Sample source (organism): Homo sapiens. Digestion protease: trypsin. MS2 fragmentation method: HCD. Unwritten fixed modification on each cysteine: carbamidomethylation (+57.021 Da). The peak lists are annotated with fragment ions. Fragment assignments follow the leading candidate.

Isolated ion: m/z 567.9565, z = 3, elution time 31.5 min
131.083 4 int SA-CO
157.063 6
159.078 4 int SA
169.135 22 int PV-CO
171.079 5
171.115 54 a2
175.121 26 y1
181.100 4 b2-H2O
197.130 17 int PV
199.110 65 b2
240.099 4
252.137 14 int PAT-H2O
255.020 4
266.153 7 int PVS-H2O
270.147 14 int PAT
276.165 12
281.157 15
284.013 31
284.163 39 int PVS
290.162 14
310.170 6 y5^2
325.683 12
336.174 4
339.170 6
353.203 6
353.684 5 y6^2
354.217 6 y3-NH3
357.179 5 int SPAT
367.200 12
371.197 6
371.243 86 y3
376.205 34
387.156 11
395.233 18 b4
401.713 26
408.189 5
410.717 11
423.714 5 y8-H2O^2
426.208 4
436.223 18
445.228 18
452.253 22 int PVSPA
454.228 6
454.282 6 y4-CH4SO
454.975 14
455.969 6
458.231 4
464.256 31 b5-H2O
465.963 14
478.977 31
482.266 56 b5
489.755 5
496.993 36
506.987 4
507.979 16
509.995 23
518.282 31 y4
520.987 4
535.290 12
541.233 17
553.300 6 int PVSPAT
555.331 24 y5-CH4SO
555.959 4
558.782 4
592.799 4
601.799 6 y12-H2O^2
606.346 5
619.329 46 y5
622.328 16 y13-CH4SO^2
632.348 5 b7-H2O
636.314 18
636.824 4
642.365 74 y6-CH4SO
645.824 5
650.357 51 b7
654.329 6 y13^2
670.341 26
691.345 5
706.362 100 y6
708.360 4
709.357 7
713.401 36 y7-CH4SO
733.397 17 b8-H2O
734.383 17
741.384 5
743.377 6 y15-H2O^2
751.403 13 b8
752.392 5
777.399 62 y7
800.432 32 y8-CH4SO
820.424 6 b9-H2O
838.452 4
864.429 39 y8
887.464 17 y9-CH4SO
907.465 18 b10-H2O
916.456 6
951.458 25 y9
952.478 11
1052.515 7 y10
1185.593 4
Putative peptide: PTPVSPATSSASTM(ox)PVR
How sure: very strong, 99%
PTMs: oxidation on M14; Molecular formula: C71H120N20O26S; Mass error: +4.3 ppm; Intensity explained: 66%; Backbone bonds with an ion: 12 of 16; Observed mass: 1700.848 Da; Stretches of unproven order: P1-T2, P3-V4, P6-A7, P15-V16